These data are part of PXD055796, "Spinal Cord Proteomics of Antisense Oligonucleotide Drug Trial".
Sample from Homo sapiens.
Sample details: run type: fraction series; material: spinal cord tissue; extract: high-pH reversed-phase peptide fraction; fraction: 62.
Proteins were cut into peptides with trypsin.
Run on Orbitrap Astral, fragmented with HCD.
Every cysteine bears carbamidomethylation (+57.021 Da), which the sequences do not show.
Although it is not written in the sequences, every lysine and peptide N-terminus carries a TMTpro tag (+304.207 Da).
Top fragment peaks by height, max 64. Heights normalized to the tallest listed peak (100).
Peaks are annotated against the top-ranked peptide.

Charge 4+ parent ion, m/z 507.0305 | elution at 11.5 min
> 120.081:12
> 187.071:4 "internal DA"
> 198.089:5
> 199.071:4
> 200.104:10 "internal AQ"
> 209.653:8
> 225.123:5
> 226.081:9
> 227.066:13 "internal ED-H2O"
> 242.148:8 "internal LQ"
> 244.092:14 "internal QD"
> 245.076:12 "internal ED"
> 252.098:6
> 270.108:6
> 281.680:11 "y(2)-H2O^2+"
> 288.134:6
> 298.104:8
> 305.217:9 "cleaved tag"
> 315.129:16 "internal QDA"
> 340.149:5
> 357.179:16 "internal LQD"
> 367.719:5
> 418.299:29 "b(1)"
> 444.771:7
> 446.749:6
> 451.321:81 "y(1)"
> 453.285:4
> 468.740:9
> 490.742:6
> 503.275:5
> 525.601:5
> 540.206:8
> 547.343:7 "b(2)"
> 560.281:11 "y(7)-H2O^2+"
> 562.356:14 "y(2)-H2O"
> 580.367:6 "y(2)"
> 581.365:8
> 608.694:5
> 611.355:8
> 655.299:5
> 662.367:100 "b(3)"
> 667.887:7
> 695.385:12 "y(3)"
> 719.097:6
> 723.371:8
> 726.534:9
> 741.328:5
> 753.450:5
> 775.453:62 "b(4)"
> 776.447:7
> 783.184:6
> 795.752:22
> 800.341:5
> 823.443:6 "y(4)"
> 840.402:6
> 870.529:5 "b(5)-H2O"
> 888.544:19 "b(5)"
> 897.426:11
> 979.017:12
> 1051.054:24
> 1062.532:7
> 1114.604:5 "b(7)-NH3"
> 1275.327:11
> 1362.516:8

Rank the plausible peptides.
LEDLLQDAQDEK (99%)

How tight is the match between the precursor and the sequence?
The theoretical m/z is 507.0304, which gives an error of +0.3 ppm.

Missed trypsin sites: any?
Missed cleavages: none.

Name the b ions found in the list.
b1, b2, b3, b4 and b5.

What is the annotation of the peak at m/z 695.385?
m/z 695.385 corresponds to y(3), i.e. the last 3 residues (DEK), charge 1+.